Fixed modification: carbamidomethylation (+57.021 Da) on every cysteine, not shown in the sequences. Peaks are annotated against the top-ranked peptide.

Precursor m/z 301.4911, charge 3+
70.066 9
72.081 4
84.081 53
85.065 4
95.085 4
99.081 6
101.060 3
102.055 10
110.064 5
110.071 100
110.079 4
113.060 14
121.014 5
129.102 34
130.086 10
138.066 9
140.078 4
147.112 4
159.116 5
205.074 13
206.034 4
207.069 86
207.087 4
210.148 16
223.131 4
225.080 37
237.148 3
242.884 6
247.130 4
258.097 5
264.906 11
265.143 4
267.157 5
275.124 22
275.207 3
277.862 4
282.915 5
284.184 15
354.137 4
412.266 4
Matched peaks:
147.11 → y1 +K
275.21 → y2 +K
412.27 → y3 +H
275.12 → b2 +HH
138.07 → b2^2+
129.10 → y1-H2O
130.09 → y1-NH3
247.13 → a2
354.14 → internal HSE
84.08 → Imm-K-NH3
102.06 → Imm-E
110.07 → Imm-H
Putative IDs: {"HHSEHKK": "95%"}
Molecular formula: C38H59N15O11
Monoisotopic mass: 901.4518 Da
Precursor error: -0.4 ppm
Intensity explained: 47%
Backbone bonds with an ion: 4 of 6
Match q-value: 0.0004
Protein: Centrosomal protein of 170 kDa (CEP170, H9G2K0)
Protein's organism: Macaca mulatta
Observed mass: 901.451 Da
Order taken from the database: S3-E4

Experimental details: Organisms in this study: Macaca mulatta and Rattus norvegicus. Sample conditions: material: dorsolateral prefrontal cortex; time: 19.5 years of age; age group: aged, low tau phosphorylation; extract: heat-stable fraction, TiO2 phosphopeptide enrichment. Digestion of the proteins employed trypsin. Analysis was carried out on Q Exactive.